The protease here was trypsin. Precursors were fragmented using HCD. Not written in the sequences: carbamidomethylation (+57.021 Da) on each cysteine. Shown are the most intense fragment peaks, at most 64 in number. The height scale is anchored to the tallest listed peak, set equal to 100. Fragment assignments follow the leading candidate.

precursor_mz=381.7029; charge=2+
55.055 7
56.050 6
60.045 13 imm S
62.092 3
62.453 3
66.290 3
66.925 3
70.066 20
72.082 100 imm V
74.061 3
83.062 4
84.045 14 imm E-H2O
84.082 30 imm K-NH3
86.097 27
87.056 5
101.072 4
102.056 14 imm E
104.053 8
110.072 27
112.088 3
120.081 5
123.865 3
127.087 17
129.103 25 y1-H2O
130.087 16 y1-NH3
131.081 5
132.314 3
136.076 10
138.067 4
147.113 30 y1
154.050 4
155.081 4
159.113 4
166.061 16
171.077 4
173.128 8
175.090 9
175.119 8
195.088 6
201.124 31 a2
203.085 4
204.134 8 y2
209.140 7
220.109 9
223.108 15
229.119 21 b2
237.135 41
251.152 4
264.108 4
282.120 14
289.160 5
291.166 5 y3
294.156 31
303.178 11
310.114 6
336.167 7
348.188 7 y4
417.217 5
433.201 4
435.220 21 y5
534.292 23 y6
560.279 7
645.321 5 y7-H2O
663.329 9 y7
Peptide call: VEVSGSGK [99%]
PTMs: none
Formula: C31H55N9O13
Precursor mass error: -0.9 ppm
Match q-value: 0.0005